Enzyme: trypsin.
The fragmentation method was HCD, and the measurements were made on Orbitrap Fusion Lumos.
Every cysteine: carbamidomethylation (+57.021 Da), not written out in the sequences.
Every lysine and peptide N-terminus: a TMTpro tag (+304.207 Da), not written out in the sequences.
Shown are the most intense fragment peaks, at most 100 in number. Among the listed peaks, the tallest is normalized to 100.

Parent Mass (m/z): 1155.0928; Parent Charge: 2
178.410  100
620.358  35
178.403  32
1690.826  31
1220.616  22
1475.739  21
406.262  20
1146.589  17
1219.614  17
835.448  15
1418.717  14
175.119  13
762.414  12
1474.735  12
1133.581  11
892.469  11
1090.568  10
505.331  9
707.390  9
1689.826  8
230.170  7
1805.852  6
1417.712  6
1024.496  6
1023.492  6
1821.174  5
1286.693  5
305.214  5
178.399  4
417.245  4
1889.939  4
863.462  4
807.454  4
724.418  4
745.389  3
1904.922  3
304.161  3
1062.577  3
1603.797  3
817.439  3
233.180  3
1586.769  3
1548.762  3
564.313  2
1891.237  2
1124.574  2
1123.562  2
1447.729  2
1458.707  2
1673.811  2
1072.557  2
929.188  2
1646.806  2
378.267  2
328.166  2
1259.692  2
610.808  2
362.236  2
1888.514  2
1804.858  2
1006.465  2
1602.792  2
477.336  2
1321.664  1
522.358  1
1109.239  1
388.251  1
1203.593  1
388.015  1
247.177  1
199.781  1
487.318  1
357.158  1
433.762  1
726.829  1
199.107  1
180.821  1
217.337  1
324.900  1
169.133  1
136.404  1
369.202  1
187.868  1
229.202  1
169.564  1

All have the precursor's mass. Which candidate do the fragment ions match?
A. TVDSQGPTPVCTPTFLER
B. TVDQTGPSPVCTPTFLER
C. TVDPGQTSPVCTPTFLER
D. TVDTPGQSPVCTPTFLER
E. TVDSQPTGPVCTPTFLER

The peptide is TVDSQGPTPVCTPTFLER (A).

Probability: 99%
Labelled peaks: 620.358: b3; 1220.616: y10+i; 406.262: b1; 1219.614: y10; 835.448: b5; 175.119: y1; 762.414: y6; 1474.735: y13; 892.469: b6; 1090.568: b8; 505.331: b2; 707.390: b4; 1689.826: y15; 1417.712: y12; 1024.496: y8+i; 1023.492: y8; 1286.693: b10; 305.214: intact tag; 417.245: y3; 863.462: y7; 807.454: a5; 745.389: y6-NH3; 304.161: y2; 1062.577: a8; 1603.797: y14+i; 817.439: b5-H2O; 564.313: y4; 1072.557: b8-H2O; 378.267: a1; 1804.858: y16; 1006.465: y8-NH3; 1602.792: y14; 477.336: a2; 487.318: b2-H2O; 357.158: int. PVC; 199.107: int. PT